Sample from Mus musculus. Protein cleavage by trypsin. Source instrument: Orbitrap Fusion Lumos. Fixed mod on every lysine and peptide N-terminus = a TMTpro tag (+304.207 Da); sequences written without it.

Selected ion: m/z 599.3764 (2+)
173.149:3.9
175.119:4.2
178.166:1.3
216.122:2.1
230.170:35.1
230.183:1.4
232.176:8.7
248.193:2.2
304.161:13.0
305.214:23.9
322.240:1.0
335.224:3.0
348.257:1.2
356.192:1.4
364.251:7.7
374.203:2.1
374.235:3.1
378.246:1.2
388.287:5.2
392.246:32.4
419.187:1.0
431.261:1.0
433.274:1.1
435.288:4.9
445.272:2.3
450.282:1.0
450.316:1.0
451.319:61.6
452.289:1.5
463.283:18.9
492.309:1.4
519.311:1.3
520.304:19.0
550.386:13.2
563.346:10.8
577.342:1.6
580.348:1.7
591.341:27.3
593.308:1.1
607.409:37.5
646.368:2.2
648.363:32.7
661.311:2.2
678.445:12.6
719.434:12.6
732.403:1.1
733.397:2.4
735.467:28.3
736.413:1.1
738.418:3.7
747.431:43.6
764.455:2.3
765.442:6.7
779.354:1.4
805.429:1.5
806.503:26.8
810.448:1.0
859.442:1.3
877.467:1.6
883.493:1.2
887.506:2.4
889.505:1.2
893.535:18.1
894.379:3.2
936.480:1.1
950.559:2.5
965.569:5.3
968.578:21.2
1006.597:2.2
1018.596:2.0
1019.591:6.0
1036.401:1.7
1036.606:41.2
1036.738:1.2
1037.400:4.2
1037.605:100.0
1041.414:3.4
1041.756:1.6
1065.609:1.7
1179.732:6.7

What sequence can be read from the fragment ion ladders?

A neutral mass of 1196.738 Da follows from the precursor at m/z 599.3764 with charge 2+.

From the C-terminus, the y series, with water plus one proton (19.018) as its origin:
y1 451.319: +432.301 = K(+304.21)
y2 550.386: +99.067 = V
y3 607.409: +57.023 = G
y4 678.445: +71.036 = A
y5 735.467: +57.022 = G
y6 806.503: +71.036 = A
End of the y ladder to MH+: 391.24 = S with the terminal +304.21

The b ladder begins at 1.007 (a proton) and is read from the N-terminus:
b1 392.246: +391.239 = S with the terminal +304.21
b2 463.283: +71.037 = A
b3 520.304: +57.021 = G
b4 591.341: +71.037 = A
b5 648.363: +57.022 = G
b6 747.431: +99.068 = V
MH+ - H2O - last b ion: 432.30 = K(+304.21)

Result: SAGAGVK, 1196.737 Da (calculated).

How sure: confident, 99%
Assignments:
- cleaved tag, 305.21
- a1, 364.25
- b1, 392.25
- a2, 435.29
- b2-H2O, 445.27
- y1, 451.32
- b2, 463.28
- a3, 492.31
- b3, 520.30
- y2, 550.39
- a4, 563.35
- b4, 591.34
- y3, 607.41
- b5, 648.36
- y4, 678.45
- a6, 719.43
- y5, 735.47
- b6, 747.43
- y6, 806.50